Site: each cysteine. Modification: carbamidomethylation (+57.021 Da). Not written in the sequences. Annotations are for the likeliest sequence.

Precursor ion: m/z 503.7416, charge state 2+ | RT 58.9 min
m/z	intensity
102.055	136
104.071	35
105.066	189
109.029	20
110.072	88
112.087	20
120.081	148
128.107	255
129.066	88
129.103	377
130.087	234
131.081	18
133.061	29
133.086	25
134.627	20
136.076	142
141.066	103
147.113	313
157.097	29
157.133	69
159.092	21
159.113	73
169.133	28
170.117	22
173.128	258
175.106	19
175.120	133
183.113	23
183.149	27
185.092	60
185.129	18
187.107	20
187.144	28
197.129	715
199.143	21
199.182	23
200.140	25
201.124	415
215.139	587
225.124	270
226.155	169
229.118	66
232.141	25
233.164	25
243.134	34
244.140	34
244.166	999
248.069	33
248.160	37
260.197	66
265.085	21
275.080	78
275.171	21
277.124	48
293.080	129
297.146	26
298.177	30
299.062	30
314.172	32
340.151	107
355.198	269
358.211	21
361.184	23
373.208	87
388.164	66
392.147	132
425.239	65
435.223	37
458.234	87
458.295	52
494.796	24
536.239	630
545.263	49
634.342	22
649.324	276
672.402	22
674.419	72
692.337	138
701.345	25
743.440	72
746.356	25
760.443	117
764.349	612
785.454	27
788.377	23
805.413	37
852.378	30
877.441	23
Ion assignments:
147.11 → y1 +K
244.17 → y2 +P
373.21 → y3 +E
536.24 → y4 +M[+31.9898]
649.32 → y5 +I
764.35 → y6 +D
877.44 → y7 +L
243.13 → b2 +EL
129.10 → y1-H2O
130.09 → y1-NH3
226.16 → y2-H2O
355.20 → y3-H2O
225.12 → b2-H2O
340.15 → b3-H2O
102.06 → a1
215.14 → a2
201.12 → LD-CO internal
229.12 → LD internal
265.09 → M[+31.9898]E-CO internal
277.12 → IM[+31.9898] internal
293.08 → M[+31.9898]E internal
392.15 → DIM[+31.9898] internal
Assignment: ELDIM[+31.9898]EPK, 90%
Modifications: dioxidation on M5; Mass error: -0.2 ppm; Intensity explained: 58%; Bonds covered: 7 of 7; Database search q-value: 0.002; Measured neutral mass: 1005.469 Da; Residues whose order the peaks leave open: none

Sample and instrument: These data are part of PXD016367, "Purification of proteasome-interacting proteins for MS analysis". Species sampled: Homo sapiens. Conditions of this sample: strain: HCT116; material: cells; genotype: PSMD6-EGFP-3xFLAG knock-in (homozygous); treatment: formaldehyde cross-linking 0.2%; extract: anti-FLAG pull-down, FLAG peptide elution. Protease: trypsin. Acquired on Q Exactive with HCD.